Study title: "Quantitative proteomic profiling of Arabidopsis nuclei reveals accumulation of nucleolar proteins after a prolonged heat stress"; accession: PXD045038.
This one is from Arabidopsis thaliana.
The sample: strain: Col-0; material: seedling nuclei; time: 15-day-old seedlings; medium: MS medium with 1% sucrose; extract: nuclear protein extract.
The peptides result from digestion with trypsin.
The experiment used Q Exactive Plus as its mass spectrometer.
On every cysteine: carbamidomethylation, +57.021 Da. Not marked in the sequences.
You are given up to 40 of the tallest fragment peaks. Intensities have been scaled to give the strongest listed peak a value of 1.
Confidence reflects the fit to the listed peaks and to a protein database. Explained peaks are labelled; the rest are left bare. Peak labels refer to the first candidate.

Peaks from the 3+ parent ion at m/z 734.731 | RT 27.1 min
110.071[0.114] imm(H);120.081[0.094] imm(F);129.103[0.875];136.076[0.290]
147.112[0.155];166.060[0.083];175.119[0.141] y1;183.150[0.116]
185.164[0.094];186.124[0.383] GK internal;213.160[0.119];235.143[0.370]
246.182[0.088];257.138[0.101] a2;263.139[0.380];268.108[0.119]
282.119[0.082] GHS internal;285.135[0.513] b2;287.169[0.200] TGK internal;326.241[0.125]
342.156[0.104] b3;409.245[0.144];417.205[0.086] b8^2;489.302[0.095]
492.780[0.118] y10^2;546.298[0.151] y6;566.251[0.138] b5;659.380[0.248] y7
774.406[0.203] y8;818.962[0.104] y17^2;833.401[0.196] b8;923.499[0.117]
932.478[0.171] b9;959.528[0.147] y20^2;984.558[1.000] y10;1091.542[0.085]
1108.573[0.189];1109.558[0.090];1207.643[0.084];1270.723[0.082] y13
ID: FHGHSPAVVTGKPIDLGGSLGR - 90%
Calculated mass: 2201.1705 Da; Cleavages seen: 10 of 21; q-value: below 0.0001